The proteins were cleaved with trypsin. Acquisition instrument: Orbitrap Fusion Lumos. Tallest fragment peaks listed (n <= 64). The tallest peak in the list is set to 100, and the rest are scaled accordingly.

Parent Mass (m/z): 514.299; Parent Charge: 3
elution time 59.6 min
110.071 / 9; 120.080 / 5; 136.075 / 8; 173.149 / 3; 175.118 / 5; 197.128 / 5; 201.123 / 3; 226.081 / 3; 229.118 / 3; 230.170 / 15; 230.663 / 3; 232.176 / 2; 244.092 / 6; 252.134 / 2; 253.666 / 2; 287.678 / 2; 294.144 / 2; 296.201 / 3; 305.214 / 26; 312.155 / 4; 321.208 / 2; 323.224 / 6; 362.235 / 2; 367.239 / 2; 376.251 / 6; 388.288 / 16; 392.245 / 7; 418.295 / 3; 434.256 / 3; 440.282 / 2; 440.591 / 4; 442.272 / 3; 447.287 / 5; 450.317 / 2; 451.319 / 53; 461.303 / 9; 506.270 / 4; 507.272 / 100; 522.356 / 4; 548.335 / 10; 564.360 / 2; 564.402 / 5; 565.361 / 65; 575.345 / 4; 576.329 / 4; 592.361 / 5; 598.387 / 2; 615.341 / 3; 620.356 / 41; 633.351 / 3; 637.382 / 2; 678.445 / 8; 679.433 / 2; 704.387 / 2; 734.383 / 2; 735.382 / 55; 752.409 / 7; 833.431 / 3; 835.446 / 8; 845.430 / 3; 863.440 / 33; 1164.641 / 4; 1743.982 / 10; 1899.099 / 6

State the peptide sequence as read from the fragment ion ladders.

For the precursor at m/z 514.299 in charge state 3+, the neutral mass is 1539.875 Da.

y ladder, read from the C-terminal end, beginning with water plus a proton (19.018):
y1 451.319: +432.301 = K(+304.21)
y2 565.361: +114.042 = N
y3 678.445: +113.084 = L/I
Last y ion to MH+: 862.44 = unidentified residues

The b ladder begins at 1.007 (a proton) and is read from the N-terminus:
b1 392.245: +391.238 = S with the terminal +304.21
b2 507.272: +115.027 = D
b3 620.356: +113.084 = L/I
b4 735.382: +115.026 = D
b5 863.440: +128.058 = Q
Gap from the last b ion to MH+ - H2O: 659.43 = unidentified residues

The match is the peptide [TMTpro]-SDIDQINK[TMTpro]. Its calculated mass is 1539.875 Da. Caveat: nothing in these steps tells L from I.

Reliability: 0.99
Marked peaks: y1 +K[TMTpro] at 451.319, y2 +N at 565.361, y3 +I at 678.445, b1 +[TMTpro]-S at 392.245, b2 +D at 507.272, b3 +I at 620.356, b4 +D at 735.382, b5 +Q at 863.440, y2-NH3 at 548.335, b5-H2O at 845.430, a3 at 592.361, a5 at 835.446, internal DI-CO at 201.123, internal DI at 229.118, internal DQ at 244.092, cleaved tag at 305.214